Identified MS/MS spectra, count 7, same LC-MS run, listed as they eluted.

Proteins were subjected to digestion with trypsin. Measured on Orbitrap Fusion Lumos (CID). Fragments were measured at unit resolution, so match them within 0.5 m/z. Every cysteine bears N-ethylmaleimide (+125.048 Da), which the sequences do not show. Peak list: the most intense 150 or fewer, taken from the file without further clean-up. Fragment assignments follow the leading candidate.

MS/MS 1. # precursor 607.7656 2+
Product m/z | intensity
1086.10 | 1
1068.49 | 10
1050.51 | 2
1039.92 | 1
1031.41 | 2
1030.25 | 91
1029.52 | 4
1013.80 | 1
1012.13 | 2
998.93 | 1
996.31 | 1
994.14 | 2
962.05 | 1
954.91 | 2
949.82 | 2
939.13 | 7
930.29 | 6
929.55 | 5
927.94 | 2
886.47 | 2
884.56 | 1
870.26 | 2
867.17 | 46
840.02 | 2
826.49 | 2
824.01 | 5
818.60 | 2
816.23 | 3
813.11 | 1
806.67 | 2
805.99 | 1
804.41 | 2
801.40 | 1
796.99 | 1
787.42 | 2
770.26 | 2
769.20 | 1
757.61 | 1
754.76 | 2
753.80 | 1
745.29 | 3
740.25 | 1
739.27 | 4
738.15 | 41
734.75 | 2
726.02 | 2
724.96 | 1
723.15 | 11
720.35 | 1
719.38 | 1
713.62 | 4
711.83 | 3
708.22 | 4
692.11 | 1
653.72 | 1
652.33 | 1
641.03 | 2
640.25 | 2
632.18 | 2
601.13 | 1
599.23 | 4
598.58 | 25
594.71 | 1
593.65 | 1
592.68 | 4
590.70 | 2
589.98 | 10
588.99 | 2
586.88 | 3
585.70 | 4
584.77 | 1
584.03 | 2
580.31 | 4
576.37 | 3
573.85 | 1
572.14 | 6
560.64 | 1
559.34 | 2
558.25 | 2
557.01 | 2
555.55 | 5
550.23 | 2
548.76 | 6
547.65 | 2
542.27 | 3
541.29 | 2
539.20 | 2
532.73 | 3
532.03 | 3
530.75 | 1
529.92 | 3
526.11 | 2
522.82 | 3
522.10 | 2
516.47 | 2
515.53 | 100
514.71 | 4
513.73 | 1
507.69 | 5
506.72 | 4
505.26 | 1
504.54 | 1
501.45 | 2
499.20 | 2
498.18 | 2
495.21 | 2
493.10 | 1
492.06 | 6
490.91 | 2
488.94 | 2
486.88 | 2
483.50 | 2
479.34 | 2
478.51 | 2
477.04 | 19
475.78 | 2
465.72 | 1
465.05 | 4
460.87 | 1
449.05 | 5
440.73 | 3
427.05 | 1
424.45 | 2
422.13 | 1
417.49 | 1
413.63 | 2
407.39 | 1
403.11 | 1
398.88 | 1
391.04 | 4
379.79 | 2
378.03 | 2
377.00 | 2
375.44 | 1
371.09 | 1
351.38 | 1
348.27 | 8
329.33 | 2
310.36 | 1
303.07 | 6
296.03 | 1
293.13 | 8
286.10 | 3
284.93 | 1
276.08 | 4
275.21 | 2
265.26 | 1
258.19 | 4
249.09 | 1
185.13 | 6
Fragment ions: 515.53 = y8(2+) | 1030.25 = y8 | 867.17 = y7 | 738.15 = y6 | 598.58 = prec-H2O(2+) | 477.04 = b4 | 723.15 = b6 | 589.98 = b5-H2O or y5-NH3 | 1068.49 = b9 | 348.27 = b3 | 939.13 = b8 | 185.13 = b2 | 492.06 = y4 | 449.05 = a4 | 739.27 = y6 M+1 | 276.08 = y2 | 391.04 = y3 | 1031.41 = y8 M+1 | 493.10 = y4 M+1
Leading candidate: ALYEMDTDEK (very high, 99%)
Precursor error: -0.5 ppm
Precursor neutral mass: 1213.517 Da

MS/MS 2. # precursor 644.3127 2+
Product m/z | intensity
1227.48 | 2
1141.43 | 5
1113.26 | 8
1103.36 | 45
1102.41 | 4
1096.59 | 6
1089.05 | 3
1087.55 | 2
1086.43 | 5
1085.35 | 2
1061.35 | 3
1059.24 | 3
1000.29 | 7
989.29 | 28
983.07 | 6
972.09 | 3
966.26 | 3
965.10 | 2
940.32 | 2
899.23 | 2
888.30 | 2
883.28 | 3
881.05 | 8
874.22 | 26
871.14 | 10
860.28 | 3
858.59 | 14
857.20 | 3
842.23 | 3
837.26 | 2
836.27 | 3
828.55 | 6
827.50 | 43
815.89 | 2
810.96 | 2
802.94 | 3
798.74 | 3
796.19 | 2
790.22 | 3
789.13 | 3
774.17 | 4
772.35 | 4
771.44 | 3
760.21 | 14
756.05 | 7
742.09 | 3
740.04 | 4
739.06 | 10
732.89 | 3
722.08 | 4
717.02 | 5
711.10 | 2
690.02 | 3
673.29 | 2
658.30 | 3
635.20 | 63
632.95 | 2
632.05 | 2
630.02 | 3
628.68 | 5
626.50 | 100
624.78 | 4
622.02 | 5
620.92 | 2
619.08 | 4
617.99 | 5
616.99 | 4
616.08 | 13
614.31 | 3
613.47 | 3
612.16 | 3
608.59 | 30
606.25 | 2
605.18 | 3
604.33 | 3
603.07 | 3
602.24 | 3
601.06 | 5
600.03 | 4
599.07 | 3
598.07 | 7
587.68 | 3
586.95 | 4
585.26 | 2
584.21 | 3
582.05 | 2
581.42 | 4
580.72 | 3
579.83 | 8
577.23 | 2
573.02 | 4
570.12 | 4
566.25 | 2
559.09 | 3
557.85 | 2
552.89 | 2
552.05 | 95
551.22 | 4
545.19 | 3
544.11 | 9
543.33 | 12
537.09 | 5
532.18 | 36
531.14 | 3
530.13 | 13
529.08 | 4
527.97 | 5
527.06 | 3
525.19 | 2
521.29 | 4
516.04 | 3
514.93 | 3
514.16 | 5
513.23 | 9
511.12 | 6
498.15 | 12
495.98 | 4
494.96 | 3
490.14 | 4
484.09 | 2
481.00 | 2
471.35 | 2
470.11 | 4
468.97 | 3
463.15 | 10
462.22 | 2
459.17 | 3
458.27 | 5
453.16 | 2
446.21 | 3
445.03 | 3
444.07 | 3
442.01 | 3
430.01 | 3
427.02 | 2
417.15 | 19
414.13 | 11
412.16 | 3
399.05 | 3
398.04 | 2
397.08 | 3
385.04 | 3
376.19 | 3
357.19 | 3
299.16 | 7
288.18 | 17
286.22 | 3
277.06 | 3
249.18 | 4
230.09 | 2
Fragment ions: 552.05 = y9(2+) | 635.20 = prec-H2O(2+) | 1103.36 = y9 | 532.18 = y4 | 608.59 = y10(2+) | 989.29 = y8 | 874.22 = y7 | 417.15 = y3 | 288.18 = y2 | 760.21 = y6 | 543.33 = y9-H2O(2+) | 414.13 = b4 | 871.14 = b8 | 739.06 = b7-NH3 | 1113.26 = b10 | 1000.29 = b9 | 511.12 = b5-NH3 | 740.04 = b7-NH3 M+1 | 397.08 = b4-NH3
Leading candidate: ALNDNDLDELR (very high, 99%)
Precursor error: +0.5 ppm
Precursor neutral mass: 1286.611 Da

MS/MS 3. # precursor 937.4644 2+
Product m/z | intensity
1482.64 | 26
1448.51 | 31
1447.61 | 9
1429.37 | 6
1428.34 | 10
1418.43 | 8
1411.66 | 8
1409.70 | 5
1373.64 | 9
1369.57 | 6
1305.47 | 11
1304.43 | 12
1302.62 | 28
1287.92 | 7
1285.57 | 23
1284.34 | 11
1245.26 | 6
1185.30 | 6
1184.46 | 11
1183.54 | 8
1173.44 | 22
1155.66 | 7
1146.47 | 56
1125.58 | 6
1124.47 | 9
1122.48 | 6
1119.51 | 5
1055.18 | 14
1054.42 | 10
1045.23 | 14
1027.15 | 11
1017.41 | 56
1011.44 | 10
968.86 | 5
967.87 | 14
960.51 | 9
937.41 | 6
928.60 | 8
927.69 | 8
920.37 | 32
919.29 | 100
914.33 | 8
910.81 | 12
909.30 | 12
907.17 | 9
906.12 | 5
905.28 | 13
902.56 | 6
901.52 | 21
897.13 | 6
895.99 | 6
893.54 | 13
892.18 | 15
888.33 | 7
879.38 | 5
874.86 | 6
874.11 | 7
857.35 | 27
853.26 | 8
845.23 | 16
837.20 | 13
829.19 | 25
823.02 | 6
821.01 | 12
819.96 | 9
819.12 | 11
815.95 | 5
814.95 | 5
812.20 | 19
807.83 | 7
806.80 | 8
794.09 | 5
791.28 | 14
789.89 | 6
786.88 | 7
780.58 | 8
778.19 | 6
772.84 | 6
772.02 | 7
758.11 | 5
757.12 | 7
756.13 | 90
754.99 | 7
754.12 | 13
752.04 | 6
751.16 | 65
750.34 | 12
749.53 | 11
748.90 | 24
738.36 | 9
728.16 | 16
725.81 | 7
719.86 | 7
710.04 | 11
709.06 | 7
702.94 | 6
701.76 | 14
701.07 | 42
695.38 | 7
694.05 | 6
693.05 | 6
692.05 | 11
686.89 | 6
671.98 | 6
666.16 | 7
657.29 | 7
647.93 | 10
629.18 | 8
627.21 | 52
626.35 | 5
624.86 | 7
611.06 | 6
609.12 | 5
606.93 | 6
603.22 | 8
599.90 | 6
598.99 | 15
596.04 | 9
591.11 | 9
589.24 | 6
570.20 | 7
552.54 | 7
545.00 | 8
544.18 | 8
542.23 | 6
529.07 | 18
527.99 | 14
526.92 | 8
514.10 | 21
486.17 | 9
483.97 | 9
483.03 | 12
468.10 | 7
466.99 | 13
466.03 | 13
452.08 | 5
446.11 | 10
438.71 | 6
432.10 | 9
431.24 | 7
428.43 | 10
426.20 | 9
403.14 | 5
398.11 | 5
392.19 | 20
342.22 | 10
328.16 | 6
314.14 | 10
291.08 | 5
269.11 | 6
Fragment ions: 1017.41 = y10 | 1146.47 = y11 | 1302.62 = y13 | 857.35 = b8 | 1482.64 = b14 | 1285.57 = y13-NH3 | 1173.44 = b11 | 392.19 = y4 | 728.16 = b7 | 1045.23 = b10 | 483.03 = b4-H2O | 960.51 = y9 | 1373.64 = y14 | 928.60 = prec-H2O(2+) | 914.33 = b9 | 544.18 = a5 | 629.18 = b6 | 1369.57 = b13 | 291.08 = y3
Leading candidate: ELEEAGVEGMQPVITSGK (very high, 99%)
Precursor error: +0.2 ppm
Precursor neutral mass: 1872.914 Da

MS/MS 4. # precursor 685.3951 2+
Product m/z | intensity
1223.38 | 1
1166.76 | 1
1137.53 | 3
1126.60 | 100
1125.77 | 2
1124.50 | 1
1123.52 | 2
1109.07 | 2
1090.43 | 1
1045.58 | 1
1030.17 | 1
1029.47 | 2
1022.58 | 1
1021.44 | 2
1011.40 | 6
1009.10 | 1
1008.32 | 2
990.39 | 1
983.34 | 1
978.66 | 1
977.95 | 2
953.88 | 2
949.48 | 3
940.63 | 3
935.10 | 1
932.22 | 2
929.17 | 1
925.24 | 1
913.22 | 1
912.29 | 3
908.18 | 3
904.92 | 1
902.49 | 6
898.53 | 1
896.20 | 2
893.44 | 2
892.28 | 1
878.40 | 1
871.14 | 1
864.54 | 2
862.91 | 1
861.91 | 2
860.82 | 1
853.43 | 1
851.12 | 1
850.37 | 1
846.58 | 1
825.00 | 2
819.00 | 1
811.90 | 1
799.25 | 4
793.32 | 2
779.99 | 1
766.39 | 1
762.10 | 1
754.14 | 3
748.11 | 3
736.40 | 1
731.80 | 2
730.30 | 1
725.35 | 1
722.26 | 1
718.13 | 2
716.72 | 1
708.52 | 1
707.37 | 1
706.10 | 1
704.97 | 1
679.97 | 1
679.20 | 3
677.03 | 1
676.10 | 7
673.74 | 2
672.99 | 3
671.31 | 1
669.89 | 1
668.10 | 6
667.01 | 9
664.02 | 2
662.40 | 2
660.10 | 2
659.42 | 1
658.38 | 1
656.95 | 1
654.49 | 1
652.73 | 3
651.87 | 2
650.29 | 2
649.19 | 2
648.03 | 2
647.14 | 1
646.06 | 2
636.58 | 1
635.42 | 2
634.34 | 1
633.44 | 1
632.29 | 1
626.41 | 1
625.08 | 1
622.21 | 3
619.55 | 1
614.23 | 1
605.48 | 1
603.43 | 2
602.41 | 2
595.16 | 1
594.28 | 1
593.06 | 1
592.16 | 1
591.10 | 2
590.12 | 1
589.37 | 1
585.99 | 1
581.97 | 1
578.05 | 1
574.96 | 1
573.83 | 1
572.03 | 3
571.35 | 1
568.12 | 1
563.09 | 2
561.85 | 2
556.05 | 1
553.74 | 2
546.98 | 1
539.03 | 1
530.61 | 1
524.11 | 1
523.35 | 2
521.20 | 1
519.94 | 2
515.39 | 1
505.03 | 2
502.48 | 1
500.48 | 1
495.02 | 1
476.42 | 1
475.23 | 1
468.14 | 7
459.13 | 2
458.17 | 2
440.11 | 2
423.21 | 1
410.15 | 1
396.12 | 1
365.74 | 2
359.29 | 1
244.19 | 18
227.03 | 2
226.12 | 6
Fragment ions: 1126.60 = b10 | 244.19 = y2 | 468.14 = b4 | 1011.40 = b9 | 902.49 = y8 | 226.12 = y2-H2O | 799.25 = b7 | 912.29 = b8 | 913.22 = b8 M+1
Leading candidate: RVPDAIFIVDPK (very high, 99%)
Precursor error: -0.6 ppm
Precursor neutral mass: 1368.776 Da

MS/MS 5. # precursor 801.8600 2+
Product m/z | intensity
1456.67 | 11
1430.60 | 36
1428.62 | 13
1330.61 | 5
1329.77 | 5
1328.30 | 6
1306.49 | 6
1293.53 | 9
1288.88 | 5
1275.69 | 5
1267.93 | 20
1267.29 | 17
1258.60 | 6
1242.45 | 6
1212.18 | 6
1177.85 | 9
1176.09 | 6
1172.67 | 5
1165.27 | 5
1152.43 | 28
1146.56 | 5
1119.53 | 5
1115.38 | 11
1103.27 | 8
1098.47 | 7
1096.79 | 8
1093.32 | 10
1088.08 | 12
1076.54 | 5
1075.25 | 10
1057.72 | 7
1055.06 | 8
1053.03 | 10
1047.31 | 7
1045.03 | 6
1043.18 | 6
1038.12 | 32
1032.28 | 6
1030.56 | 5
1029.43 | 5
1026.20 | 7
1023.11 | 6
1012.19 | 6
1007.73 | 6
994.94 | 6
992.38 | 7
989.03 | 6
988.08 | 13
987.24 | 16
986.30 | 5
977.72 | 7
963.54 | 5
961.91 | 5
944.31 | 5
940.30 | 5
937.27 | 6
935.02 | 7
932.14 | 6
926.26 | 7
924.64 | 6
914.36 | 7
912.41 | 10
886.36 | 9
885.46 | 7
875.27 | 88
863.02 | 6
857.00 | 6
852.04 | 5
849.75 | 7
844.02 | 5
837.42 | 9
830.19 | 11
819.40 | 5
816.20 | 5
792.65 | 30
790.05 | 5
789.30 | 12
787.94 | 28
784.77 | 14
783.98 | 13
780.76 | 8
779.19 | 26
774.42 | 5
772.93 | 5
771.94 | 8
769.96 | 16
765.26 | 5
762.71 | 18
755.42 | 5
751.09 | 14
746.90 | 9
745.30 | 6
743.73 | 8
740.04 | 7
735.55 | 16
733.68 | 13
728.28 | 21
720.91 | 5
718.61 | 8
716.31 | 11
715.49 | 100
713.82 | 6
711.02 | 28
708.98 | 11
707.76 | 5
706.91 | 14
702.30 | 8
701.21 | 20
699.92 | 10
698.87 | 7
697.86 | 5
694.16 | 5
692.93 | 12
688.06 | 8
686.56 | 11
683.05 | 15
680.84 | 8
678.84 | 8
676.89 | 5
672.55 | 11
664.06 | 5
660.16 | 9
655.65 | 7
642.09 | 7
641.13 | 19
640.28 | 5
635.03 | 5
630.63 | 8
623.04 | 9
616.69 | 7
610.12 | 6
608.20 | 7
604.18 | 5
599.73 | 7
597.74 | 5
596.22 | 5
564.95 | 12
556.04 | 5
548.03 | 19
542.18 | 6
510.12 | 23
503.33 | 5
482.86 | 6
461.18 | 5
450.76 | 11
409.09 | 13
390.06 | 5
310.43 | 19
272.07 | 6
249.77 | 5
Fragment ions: 715.49 = y11(2+) | 875.27 = y7 | 1430.60 = y11 | 1038.12 = y8 | 792.65 = prec-H2O(2+) | 711.02 = b6-NH3 | 1152.43 = y9 | 510.12 = y4 | 728.28 = b6 | 548.03 = b5-NH3 | 641.13 = y5 | 1267.29 = y10 | 751.09 = y12(2+) | 409.09 = y3 | 564.95 = b5 | 1093.32 = b9 | 1075.25 = b9-H2O | 1293.53 = b11 | 642.09 = y5 M+1 | 944.31 = b8-H2O
Leading candidate: TAYDNYSFMTVYK (very high, 99%)
Precursor error: -1.1 ppm
Precursor neutral mass: 1601.705 Da

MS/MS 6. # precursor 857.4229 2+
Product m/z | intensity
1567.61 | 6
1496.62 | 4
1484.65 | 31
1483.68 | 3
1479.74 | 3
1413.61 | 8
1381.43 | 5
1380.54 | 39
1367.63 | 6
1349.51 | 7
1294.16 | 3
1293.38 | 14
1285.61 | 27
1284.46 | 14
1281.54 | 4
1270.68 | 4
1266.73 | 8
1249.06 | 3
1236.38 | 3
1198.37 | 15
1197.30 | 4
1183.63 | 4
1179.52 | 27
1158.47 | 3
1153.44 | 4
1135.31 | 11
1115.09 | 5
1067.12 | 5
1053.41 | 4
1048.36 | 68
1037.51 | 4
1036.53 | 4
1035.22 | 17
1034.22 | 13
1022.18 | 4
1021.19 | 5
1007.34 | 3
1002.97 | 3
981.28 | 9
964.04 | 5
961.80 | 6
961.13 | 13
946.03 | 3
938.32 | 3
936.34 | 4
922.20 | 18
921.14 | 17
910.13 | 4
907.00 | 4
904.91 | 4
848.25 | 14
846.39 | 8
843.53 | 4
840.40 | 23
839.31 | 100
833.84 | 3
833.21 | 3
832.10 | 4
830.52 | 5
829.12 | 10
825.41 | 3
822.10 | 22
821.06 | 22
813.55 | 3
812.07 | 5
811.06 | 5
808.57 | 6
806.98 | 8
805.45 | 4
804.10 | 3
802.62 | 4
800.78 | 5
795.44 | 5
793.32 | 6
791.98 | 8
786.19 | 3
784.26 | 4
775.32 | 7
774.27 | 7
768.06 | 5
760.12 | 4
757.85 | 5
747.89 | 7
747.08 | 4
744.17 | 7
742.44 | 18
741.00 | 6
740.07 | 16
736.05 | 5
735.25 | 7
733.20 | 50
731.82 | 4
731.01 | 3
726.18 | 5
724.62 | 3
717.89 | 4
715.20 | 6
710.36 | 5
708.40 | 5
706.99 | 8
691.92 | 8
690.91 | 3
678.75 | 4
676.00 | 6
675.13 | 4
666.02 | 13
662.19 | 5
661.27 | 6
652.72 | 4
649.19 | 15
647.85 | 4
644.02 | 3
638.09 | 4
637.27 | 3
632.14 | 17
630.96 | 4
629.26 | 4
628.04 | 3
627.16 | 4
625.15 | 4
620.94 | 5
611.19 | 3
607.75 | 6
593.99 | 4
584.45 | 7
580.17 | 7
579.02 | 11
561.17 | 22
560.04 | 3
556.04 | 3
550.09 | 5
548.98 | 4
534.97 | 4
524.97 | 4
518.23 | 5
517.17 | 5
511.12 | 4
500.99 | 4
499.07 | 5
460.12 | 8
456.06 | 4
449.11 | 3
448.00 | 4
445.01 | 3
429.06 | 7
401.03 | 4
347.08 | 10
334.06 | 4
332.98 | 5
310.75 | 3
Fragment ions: 1048.36 = y10 | 733.20 = y7 | 1380.54 = y13 | 1179.52 = y11 | 561.17 = y5 | 632.14 = y6 | 740.07 = y14(2+) | 649.19 = b6-NH3 | 848.25 = prec-H2O(2+) | 1293.38 = y12 | 666.02 = b6 | 961.13 = y9 | 1135.31 = b11-H2O | 347.08 = y3 | 981.28 = b9 | 846.39 = y8 | 460.12 = y4 | 1349.51 = b13-H2O | 1567.61 = b15 | 1381.43 = y13 M+1 | 1153.44 = b11 | 534.97 = b5 | 1236.38 = b12-H2O
Leading candidate: YAVSNMSDITATIAEK (very high, 99%)
Precursor error: +1.3 ppm
Precursor neutral mass: 1712.831 Da

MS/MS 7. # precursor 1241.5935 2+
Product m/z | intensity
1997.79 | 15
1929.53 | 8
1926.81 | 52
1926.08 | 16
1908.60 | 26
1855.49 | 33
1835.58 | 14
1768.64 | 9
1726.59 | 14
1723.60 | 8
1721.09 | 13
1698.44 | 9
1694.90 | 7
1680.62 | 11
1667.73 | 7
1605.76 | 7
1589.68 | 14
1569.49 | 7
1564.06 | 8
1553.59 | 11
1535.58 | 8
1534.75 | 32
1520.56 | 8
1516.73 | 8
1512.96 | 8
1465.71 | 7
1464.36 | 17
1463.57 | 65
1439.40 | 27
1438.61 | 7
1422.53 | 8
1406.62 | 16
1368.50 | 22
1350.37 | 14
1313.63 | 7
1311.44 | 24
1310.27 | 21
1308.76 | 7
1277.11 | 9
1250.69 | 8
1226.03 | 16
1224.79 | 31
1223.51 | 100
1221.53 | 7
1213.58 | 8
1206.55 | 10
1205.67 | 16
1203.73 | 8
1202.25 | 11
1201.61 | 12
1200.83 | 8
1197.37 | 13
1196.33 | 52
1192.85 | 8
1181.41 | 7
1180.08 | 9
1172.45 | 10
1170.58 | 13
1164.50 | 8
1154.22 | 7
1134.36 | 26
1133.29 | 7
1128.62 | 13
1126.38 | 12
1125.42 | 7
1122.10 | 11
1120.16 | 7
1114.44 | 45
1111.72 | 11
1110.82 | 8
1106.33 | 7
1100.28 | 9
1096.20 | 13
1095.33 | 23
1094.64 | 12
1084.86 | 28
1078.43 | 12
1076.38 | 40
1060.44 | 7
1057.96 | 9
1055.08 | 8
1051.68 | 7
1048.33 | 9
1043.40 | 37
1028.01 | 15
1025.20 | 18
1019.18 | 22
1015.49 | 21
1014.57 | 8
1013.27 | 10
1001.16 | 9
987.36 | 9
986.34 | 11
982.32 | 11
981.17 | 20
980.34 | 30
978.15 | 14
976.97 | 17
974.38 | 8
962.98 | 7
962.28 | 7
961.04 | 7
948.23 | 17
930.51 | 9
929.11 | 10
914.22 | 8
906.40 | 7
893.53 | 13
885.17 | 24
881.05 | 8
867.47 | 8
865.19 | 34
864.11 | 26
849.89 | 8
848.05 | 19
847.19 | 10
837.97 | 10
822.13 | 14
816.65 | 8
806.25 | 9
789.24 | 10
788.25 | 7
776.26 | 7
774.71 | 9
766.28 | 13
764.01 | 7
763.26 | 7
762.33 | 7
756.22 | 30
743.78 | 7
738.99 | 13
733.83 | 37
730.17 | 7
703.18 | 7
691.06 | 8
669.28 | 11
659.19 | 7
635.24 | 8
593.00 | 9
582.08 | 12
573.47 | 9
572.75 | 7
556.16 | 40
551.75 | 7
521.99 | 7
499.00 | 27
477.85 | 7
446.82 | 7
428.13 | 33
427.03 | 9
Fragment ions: 1463.57 = y15 | 1926.81 = b19 | 1114.44 = y12 | 1076.38 = b11 | 556.16 = y6 | 1043.40 = y11 | 428.13 = y4 | 1534.75 = y16 | 756.22 = y8 | 1084.86 = y22(2+) | 499.00 = y5 | 1439.40 = b14 | 1134.36 = y23(2+) | 885.17 = y9 | 1019.18 = b10 | 1368.50 = b13 | 948.23 = b9 | 1406.62 = y14 | 1350.37 = b13-H2O | 1835.58 = y19 | 1726.59 = b17 | 986.34 = y10 | 669.28 = y7 | 427.03 = b4 | 1048.33 = a11 | 1535.58 = y16 M+1 | 1516.73 = y16-H2O | 762.33 = b7 | 1221.53 = b12-H2O | 1605.76 = y17 | 1569.49 = a16
Leading candidate: DVVLGYDDAAGYEAGTESIGAPVGR (very high, 99%)
Precursor error: +2.6 ppm
Precursor neutral mass: 2481.172 Da